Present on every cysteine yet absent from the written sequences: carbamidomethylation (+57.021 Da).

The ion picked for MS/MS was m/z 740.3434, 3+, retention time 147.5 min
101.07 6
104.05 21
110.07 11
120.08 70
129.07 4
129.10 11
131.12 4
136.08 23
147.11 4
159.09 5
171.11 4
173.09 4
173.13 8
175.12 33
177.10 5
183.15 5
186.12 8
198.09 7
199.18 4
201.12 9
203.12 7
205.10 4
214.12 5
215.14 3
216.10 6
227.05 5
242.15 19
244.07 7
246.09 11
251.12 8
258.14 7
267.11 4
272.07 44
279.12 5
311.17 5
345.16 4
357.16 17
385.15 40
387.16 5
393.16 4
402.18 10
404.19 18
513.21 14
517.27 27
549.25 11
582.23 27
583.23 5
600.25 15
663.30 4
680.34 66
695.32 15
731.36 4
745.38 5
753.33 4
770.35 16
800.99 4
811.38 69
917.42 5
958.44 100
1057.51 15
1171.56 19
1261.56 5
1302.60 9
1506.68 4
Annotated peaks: y1 +R 175.12, y3 +ND 404.19, y4 +L 517.27, y5 +Y 680.34, y6 +M 811.38, y7 +F 958.44, y8 +V 1057.51, y9 +N 1171.56, y10 +M 1302.60, y12 +GF 1506.68, b2 +CQ[Ammonia-loss] 272.07, b3 +L 385.15, b4 +Q 513.21, b5 +S 600.25, b7 +LG 770.35, b8 +F 917.42, b11 +MNV 1261.56, y3-NH3 387.16, y5-NH3 663.30, b5-H2O 582.23, b6-H2O 695.32, a2 244.07, a3 357.16, internal LG 171.11, internal SL-CO 173.13, internal GF-CO 177.10, internal NV-CO 186.12, internal QS-H2O 198.09, internal SL 201.12, internal GF 205.10, internal NV 214.12, internal QS 216.10, internal LQ 242.15, internal MN 246.09, internal FM-CO 251.12, internal SLG 258.14, internal FM 279.12, internal MNV 345.16, internal FMN 393.16, Q immonium 101.07, M immonium 104.05, F immonium 120.08, Y immonium 136.08
Match: CQ[Ammonia-loss]LQSLGFMNVFMYLNDR
Confidence: 65%
Lower-ranked matches: CQLQ[Ammonia-loss]SLGFMNVFMYLNDR [5%]
The peaks do not settle the modification site.

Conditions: The sample was sourced from Mus musculus. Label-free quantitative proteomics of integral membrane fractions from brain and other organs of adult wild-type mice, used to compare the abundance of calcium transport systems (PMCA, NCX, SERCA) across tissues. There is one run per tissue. Sample details: genotype: wild type; material: kidney; extract: integral membrane fraction (carbonate-extracted); time: adult. The enzyme used for digestion was trypsin.